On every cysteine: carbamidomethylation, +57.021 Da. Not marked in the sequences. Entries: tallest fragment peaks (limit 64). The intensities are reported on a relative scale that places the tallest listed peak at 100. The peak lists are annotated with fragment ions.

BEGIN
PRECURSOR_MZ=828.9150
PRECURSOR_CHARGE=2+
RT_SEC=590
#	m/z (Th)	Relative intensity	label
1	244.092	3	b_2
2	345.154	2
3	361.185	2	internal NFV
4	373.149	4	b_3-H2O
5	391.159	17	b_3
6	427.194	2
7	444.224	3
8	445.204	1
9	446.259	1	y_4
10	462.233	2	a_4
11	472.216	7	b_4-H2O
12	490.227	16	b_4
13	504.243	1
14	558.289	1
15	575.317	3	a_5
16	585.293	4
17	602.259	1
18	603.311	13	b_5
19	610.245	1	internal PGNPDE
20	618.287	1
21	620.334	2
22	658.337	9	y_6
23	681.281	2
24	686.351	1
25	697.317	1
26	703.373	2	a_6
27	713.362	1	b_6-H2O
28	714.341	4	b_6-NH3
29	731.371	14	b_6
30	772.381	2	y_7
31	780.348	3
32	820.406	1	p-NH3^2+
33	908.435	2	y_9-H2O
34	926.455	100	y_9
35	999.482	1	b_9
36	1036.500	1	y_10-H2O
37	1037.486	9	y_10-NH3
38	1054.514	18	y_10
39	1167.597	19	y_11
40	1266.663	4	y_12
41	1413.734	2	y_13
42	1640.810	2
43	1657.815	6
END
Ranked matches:
- ENFVLQPGNPDEAVK | confident
Molecular formula: C73H113N19O25
Share of listed intensity explained: 88%
Backbone bonds with an ion: 8 of 14
Protein's organism: Mus musculus
Precursor neutral mass: 1655.815 Da

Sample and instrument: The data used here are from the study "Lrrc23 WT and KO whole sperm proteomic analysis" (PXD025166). Organism: Mus musculus. Recorded for this sample: material: sperm; genotype: wild type; extract: urea lysate, trypsin digest. The peptides come from proteins digested with trypsin. Spectra from timsTOF Pro.